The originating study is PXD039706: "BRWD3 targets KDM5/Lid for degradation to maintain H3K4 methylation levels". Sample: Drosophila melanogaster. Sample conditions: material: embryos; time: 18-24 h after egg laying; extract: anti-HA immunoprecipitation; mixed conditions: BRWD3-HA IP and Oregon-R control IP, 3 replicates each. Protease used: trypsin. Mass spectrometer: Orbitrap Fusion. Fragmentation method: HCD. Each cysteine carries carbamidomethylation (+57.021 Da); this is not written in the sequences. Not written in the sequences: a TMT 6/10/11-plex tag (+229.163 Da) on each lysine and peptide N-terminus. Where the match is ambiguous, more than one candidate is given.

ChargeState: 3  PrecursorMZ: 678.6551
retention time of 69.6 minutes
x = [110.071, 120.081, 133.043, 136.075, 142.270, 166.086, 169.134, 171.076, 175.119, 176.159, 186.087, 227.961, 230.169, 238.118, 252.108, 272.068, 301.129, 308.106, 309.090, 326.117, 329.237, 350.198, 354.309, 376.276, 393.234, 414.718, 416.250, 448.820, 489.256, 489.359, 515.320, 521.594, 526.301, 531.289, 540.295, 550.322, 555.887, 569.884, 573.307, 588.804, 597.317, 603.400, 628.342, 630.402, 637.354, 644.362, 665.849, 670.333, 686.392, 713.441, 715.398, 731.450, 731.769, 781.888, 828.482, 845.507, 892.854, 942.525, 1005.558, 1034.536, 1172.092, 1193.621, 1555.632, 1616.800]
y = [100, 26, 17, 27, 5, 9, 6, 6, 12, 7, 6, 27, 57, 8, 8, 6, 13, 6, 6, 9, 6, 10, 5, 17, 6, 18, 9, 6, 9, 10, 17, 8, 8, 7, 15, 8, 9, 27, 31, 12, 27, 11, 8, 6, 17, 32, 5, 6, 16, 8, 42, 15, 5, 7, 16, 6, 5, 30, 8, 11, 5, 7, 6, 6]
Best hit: WVEALNHNYHSQCF 99%
Mods: only the fixed ones; Error: +0.9 ppm; Explained intensity: 55%; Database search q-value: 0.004; Source protein: PDZ and LIM domain protein Zasp (Zasp52, A1ZA47); Position in protein: 2153-2166; Organism: Drosophila melanogaster; Neutral mass: 2032.943 Da; Stretches of unproven order: Y9-Q12
Labelled peaks:
110.07  immonium H
120.08  immonium F
133.04  immonium C(cam)
136.08  immonium Y
166.09  y1
230.17  cleaved tag
252.11  internal NH
301.13  internal YH
308.11  y2-H2O
326.12  y2
416.25  b1
515.32  b2
531.29  b7-H2O++
540.30  b7++
588.80  b8-NH3++
597.32  b8++
644.36  b3
670.33  b9-NH3++
715.40  b4
781.89  b11-H2O++
828.48  b5
942.53  b6
1193.62  b8